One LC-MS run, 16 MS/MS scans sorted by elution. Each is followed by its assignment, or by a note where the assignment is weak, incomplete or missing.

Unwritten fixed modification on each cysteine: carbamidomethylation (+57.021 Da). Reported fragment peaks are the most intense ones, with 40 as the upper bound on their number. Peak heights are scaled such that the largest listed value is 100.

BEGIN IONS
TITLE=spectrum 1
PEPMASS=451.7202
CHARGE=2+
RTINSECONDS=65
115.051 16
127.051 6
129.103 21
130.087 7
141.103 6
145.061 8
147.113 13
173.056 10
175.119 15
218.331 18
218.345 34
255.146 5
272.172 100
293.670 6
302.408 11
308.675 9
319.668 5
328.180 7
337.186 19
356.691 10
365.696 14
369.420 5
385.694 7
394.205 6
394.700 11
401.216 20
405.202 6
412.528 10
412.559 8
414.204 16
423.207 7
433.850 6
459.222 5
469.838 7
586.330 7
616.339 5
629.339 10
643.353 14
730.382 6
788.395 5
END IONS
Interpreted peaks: y2 at 272.172 | y3 at 401.216 | y1 at 175.119 | y4 at 643.353 | y5(2+) at 365.696 | y5-H2O(2+) at 356.691 | b2 at 173.056 | a2 at 145.061 | y6-NH3(2+) at 385.694 | y5 at 730.382 | y6(2+) at 394.205 | internal SK(gg)E at 459.222 | y2-NH3 at 255.146
Best candidate: DGSK(gg)EPR - 95%

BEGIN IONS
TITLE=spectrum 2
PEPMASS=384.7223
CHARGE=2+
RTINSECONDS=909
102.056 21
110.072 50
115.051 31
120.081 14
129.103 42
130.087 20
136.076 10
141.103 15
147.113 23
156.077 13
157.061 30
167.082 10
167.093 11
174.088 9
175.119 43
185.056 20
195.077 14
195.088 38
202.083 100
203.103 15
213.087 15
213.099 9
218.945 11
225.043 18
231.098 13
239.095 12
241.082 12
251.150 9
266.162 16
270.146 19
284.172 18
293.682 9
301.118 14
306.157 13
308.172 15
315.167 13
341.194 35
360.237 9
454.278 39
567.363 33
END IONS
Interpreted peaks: b2 at 202.083 | H immonium at 110.072 | y1-H2O at 129.103 | y4 at 454.278 | internal GH at 195.088 | y3 at 341.194 | y5 at 567.363 | y1 at 147.113 | y1-NH3 at 130.087 | b2-NH3 at 185.056 | y2 at 284.172 | y2-H2O at 266.162 | internal LGH at 308.172 | b3 at 315.167 | internal GH-CO at 167.093 | a2 at 174.088
Best candidate: SNLLGHK - 85%

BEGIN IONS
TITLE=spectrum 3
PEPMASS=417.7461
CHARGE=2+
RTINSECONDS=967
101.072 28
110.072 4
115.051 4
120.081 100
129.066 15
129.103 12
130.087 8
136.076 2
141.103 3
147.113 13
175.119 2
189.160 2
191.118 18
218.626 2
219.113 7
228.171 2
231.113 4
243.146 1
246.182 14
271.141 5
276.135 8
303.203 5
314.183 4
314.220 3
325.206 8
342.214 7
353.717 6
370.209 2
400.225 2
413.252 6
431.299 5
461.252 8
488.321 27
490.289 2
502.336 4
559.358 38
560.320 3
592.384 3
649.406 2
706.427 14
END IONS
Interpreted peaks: F immonium at 120.081 | y4 at 559.358 | a2 at 101.072 | y3 at 488.321 | internal AF-CO at 191.118 | b2 at 129.066 | y5 at 706.427 | y2 at 246.182 | y1 at 147.113 | y1-H2O at 129.103 | b3 at 276.135 | y1-NH3 at 130.087 | internal FAK(gg) at 461.252 | internal AF at 219.113 | internal K(gg)V at 342.214 | y5(2+) at 353.717 | internal AK(gg)V at 413.252 | internal AK(gg) at 314.183 | internal K(gg)V-CO at 314.220 | internal FAK(gg)V at 560.320 | y2-H2O at 228.171
Best candidate: GAFAK(gg)VK - 85%

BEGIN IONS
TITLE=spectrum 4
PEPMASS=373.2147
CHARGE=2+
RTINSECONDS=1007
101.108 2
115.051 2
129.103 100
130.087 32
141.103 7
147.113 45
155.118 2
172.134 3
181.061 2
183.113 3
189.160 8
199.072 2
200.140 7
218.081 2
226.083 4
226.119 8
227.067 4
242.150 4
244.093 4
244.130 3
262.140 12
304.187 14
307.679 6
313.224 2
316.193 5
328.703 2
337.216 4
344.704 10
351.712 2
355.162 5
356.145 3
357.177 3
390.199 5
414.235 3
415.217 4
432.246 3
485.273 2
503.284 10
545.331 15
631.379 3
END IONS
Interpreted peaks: -
Best candidate: unassigned

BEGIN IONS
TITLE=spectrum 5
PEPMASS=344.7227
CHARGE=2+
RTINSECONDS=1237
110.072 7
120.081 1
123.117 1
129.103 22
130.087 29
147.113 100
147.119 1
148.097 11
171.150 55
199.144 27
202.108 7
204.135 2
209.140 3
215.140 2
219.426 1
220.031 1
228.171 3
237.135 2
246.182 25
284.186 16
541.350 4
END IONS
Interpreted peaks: -
Best candidate: no confident match

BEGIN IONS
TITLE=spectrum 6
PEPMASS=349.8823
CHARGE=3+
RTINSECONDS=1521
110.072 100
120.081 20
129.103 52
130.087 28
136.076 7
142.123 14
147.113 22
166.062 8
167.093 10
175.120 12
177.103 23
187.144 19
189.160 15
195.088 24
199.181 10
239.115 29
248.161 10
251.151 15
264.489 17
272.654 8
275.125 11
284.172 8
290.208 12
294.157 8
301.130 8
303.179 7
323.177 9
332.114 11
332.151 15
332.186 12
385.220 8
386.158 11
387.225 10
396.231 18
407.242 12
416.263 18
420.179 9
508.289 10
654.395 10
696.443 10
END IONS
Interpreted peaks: -
Best candidate: unknown

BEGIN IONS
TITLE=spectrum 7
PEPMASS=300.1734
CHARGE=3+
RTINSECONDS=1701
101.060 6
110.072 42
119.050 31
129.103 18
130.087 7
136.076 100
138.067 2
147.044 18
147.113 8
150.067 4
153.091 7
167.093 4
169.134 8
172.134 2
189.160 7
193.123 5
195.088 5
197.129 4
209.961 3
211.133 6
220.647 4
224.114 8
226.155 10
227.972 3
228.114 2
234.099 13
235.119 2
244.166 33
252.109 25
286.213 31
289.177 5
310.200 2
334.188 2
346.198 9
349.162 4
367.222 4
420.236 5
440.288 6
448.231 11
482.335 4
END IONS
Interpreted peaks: -
Best candidate: not identified

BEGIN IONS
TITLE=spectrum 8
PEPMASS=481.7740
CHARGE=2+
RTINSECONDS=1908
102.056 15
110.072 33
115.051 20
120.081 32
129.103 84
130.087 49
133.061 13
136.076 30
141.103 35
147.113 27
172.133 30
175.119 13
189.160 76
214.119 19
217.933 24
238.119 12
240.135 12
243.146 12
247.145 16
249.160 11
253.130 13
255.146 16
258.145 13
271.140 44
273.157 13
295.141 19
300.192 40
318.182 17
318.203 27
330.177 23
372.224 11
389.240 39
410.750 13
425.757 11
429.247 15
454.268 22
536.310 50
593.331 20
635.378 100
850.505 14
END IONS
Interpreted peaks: -
Best candidate: no reliable match

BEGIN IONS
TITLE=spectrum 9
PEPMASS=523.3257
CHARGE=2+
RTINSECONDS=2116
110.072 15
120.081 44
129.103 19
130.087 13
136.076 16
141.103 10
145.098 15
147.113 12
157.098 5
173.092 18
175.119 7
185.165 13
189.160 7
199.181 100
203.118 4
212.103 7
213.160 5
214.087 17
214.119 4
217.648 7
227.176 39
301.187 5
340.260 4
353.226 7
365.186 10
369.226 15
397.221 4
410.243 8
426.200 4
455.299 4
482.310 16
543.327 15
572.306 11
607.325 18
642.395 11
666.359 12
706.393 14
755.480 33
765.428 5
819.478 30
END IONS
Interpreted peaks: a2 at 199.181 | b2 at 227.176 | y6-CH4SO at 755.480 | y6 at 819.478 | y1-H2O at 129.103 | y4 at 607.325 | y4-CH4SO at 543.327 | y5 at 706.393 | y1-NH3 at 130.087 | internal LV-CO at 185.165 | y1 at 147.113 | y5-CH4SO at 642.395 | y3 at 365.186 | y6(2+) at 410.243 | internal LV at 213.160 | y3-CH4SO at 301.187 | b3 at 340.260 | internal LVK(gg) at 455.299
Best candidate: LILVK(gg)M(ox)AK - 85%

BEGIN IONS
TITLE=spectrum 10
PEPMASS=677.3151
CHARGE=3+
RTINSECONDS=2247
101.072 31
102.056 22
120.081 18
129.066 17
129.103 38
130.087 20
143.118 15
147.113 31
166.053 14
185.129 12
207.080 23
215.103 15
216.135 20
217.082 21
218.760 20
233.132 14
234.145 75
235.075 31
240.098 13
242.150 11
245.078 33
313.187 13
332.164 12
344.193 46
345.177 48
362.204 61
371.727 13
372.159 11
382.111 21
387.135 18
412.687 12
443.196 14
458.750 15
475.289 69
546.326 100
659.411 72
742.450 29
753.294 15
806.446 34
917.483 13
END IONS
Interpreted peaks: -
Best candidate: unidentified

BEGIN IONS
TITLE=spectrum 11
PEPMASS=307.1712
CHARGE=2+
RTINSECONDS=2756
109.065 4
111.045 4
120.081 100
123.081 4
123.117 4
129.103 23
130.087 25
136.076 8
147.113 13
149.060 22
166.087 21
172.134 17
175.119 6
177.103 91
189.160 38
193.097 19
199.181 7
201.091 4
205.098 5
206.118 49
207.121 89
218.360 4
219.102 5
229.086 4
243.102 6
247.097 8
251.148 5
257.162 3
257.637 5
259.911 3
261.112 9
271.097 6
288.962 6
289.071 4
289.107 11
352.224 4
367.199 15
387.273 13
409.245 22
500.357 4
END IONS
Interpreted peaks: -
Best candidate: no confident match

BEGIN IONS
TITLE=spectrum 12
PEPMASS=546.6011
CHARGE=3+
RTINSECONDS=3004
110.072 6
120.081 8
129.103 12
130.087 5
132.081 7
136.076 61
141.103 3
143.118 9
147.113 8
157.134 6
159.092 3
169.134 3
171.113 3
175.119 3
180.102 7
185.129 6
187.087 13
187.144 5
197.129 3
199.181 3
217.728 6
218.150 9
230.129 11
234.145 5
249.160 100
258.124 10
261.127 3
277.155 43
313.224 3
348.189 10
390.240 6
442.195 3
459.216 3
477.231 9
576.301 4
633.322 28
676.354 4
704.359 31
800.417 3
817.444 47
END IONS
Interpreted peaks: y1-H2O at 129.103 | a2 at 230.129 | b2 at 258.124 | y2 at 218.150 | y1 at 147.113 | y1-NH3 at 130.087 | y6 at 676.354 | W immonium at 159.092
Best candidate: AWLM(ox)SDK(gg)TDLEAK - 60%

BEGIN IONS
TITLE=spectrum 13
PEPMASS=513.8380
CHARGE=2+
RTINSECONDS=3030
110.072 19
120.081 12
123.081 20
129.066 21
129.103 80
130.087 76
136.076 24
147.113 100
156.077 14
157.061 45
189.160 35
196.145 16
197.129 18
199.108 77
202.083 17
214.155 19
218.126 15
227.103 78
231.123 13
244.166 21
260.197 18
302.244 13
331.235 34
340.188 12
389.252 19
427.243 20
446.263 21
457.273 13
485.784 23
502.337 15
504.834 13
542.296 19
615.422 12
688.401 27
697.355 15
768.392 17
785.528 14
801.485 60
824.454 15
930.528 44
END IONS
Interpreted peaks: y1 at 147.113 | y1-H2O at 129.103 | y1-NH3 at 130.087 | a2 at 214.155 | y2 at 389.252 | y3 at 502.337 | y6 at 785.528 | prec-H2O(2+) at 504.834 | y4 at 615.422
Best candidate: QIGLLLK(gg)K - 95%

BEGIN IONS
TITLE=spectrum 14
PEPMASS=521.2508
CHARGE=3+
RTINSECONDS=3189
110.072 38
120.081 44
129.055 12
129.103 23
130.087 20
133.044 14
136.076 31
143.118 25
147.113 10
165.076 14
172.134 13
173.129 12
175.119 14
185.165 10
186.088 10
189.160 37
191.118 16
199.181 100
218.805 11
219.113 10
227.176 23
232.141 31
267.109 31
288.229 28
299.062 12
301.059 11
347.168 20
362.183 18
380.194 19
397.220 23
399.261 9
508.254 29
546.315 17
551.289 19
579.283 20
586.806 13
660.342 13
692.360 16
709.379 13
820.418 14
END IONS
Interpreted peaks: -
Best candidate: no confident match

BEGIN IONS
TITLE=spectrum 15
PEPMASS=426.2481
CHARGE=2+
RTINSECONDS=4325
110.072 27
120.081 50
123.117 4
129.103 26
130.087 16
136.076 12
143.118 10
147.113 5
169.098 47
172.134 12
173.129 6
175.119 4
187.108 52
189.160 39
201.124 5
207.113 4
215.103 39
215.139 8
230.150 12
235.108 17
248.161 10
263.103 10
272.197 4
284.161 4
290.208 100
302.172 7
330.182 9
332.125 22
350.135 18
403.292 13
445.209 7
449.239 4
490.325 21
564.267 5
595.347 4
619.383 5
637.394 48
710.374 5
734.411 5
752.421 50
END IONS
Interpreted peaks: -
Best candidate: unassigned

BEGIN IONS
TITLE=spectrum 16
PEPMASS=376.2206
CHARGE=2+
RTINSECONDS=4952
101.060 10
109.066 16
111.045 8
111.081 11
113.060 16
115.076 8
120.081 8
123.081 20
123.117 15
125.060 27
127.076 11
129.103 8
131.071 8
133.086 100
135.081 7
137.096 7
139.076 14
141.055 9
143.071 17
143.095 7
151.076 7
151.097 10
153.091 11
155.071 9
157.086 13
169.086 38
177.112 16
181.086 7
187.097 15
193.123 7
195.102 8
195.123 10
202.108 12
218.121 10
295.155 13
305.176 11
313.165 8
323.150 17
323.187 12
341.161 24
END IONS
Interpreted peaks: -
Best candidate: not identified

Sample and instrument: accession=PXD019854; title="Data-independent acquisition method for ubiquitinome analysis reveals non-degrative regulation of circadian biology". The sample material stems from Homo sapiens. Conditions of this sample: strain: U2OS; material: cells; treatment: MG132 (proteasome inhibitor); dose: 10 µM; time: 4 h; medium: DMEM with 10% fetal bovine serum; extract: diGly (K-ε-GG) antibody enrichment; fraction: pool P2. Protease: trypsin. Instrument: Q Exactive; fragmentation: HCD.